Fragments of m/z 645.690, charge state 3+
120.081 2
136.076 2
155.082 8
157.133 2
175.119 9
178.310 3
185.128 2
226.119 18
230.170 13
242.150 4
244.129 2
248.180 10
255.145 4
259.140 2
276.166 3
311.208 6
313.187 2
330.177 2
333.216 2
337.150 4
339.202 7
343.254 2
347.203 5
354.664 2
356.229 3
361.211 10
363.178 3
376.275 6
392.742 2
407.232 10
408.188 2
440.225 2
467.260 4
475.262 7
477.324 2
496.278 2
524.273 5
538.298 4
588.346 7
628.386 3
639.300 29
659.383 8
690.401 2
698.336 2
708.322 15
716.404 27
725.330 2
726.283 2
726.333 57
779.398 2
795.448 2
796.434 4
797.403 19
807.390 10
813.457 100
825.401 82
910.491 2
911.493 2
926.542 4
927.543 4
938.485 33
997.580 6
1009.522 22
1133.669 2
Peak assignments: Imm-Y 136.08 | int(PG) 155.08 | int(LA-CO) 157.13 | y(1) 175.12 | int(LA) 185.13 | int(PGA) 226.12 | intact tag 230.17 | int(LQ) 242.15 | y(2)-NH3 259.14 | y(2) 276.17 | int(ALQ) 313.19 | y(3)-NH3 330.18 | a(1) 333.22 | int(ALPG) 339.20 | y(3) 347.20 | b(1) 361.21 | y(8)++ 407.23 | int(PGALQ) 467.26 | y(4) 475.26 | a(2) 496.28 | b(2) 524.27 | int(PGALQA) 538.30 | y(5) 588.35 | b(3) 639.30 | y(6) 659.38 | a(4) 698.34 | b(4)-H2O 708.32 | y(7) 716.40 | b(4) 726.33 | y(8)-H2O 795.45 | y(8)-NH3 796.43 | a(5) 797.40 | b(5)-H2O 807.39 | y(8) 813.46 | b(5) 825.40 | a(6) 910.49 | a(6) isotope 911.49 | y(9) 926.54 | y(9) isotope 927.54 | b(6) 938.49 | y(10) 997.58 | b(7) 1009.52
Hits: {"(+229.16)-MYDSVLALPGALQATR": "99%"}
Modifications: a TMT 6/10/11-plex tag on the N-terminus
Cleavages seen: 15 of 15
Protein: Claudin-7 (Cldn7, Q9Z261)
Protein positions: 66-81
Neutral mass: 1934.048 Da
Stretches of unproven order: none

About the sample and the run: The sample comes from Mus musculus. Gnotobiotic mice were colonized with a bacterial consortium, a fungal consortium, both, or kept germ-free to study how gut fungi change the host proteome. Jejunal tissue was analysed with TMT 6-plex labelling, with several samples mixed in each run. The sample: material: jejunal tissue. Enzyme used for proteolysis: trypsin. Fragmentation: HCD; instrument: Orbitrap Fusion Lumos.